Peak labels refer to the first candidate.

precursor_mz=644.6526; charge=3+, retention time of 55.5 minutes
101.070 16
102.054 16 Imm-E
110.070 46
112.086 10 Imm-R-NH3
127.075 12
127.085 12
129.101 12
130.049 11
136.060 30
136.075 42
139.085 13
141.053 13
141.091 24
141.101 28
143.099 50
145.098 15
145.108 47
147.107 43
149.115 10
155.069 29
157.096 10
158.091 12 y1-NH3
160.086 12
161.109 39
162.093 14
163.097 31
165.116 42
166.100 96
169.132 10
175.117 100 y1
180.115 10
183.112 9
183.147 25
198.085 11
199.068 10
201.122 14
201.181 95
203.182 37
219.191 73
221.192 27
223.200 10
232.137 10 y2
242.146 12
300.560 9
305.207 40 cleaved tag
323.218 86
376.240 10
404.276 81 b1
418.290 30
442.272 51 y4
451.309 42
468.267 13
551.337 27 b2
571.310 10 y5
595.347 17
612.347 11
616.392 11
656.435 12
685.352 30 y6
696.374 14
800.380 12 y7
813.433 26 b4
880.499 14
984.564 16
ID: [iTRAQ8plex]-VFFDM[Oxidation]TADNEPLGR (prob. 0.99)
Modifications: an iTRAQ 8-plex tag on the N-terminus and oxidation on M5
Chemical formula: C78[13C]7H130N21[15N]O27S
Theoretical neutral mass: 1930.9402 Da
Precursor error: -2.2 ppm
Matched intensity: 24%
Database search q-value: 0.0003

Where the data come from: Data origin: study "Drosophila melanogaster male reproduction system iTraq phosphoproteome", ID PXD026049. The specimen is from Drosophila melanogaster. The study asks how Wolbachia (wMel) infection changes the phosphoproteome of the male reproductive system of Drosophila melanogaster, in relation to spermatogenesis. Male reproductive systems from Wolbachia-infected flies and uninfected (Wolbachia-free) flies were compared in three biological replicates each using iTRAQ labelling and phosphopeptide enrichment. Recorded for this sample: material: male reproductive system (testis, accessory gland, ejaculatory duct, ejaculatory bulb); extract: TiO2 phosphopeptide enrichment; mixed conditions: Wolbachia wMel-infected and uninfected males, 3 replicates each. Digestion: trypsin. The mass spectrometer used was Q Exactive HF, with HCD as the fragmentation method.